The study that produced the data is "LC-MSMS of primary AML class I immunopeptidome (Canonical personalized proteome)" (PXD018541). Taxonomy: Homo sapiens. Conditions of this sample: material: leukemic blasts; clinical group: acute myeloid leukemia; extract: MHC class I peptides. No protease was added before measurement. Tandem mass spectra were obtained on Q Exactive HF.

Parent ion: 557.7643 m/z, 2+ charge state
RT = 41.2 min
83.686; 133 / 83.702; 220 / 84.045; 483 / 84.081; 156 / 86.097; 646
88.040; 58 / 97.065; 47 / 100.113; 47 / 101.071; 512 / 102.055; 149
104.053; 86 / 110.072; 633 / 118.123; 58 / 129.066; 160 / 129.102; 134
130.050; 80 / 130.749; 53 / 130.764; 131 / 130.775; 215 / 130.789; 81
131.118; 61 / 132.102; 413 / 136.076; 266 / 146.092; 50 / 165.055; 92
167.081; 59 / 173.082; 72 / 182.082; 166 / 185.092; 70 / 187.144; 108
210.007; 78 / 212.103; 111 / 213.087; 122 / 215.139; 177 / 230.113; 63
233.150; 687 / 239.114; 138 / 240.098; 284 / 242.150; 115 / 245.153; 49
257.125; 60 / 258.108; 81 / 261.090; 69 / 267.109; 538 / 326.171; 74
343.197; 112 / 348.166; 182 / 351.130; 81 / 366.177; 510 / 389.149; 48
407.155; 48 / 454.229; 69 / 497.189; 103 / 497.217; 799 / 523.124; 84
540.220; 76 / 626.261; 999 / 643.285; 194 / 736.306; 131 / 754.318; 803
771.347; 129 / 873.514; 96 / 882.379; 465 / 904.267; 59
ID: HEVMEQQTI
Certainty: 0.60
Not ruled out: HEVMEQQTL - 0.40
I/L variants: identical fragment masses.
Precursor neutral mass: 1113.514 Da
Fragment matches (top candidate): immonium E-H2O (84.05) | immonium L/I (86.10) | immonium Q (101.07) | immonium E (102.06) | immonium M (104.05) | immonium H (110.07) | y1+ (132.10) | int QT-H2O (212.10) | y2-H2O+ (215.14) | int QT (230.11) | y2+ (233.15) | a2+ (239.11) | int EQ-H2O (240.10) | int QQ (257.13) | int EQ (258.11) | int ME (261.09) | b2+ (267.11) | y3-H2O+ (343.20) | b3-H2O+ (348.17) | b3+ (366.18) | int MEQ (389.15) | b4+ (497.22) | b5+ (626.26) | b6-H2O+ (736.31) | b6+ (754.32) | b7+ (882.38)